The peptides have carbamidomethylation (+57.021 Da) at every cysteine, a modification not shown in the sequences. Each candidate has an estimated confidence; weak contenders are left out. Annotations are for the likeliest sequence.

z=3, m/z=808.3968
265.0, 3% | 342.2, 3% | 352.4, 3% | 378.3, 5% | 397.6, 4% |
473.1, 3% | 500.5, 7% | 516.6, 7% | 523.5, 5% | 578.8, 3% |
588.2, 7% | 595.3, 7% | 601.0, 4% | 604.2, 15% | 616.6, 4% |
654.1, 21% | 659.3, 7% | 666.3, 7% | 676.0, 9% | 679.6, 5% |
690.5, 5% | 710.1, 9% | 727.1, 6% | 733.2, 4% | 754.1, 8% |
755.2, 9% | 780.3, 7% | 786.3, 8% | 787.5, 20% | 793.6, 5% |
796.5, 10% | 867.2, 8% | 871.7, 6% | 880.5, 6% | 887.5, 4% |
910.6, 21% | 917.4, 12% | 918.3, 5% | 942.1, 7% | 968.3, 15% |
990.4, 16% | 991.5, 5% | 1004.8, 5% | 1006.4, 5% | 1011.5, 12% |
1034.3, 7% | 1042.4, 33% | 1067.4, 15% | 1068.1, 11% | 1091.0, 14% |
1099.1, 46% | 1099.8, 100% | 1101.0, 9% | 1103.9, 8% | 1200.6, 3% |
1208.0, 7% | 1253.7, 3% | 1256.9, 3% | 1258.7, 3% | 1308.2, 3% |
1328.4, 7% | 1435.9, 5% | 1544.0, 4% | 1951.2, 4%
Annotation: 473.1 y4 | 588.2 y5 | 880.5 y7 | 654.1 y11(2+) | 754.1 y13(2+) | 867.2 y15(2+) | 910.6 y16(2+) | 968.3 y17(2+) | 1099.1 y19(2+) | 733.2 y19(3+) | 604.2 b5 | 917.4 b8 | 1068.1 b19(2+) | 990.4 y8-H2O | 595.3 y10-H2O(2+) | 786.3 b7-H2O | 918.3 b8 13C
Candidate: [Delta:H(2)C(2)]-SLDM[Oxidation]DSIIAEVKAQYEDIANR - 85%
Mods: an acetaldehyde adduct on the N-terminus and oxidation on M4; Precursor mass error: -0.0 ppm; Share of listed intensity explained: 34%; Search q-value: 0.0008; Protein match: Keratin, type II cytoskeletal 8 (KRT8, P05787); Organism: Homo sapiens

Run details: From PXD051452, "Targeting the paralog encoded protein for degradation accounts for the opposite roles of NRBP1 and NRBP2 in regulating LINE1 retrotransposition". organism=Homo sapiens. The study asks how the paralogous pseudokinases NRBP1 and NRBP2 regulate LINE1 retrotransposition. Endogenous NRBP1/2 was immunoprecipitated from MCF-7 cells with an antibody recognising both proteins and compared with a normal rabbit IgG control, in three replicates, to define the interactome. Sample details: strain: MCF-7; material: cells; extract: immunoprecipitate, in-gel trypsin digest. Proteolytic enzyme: trypsin. Fragment tolerance: 0.5 m/z.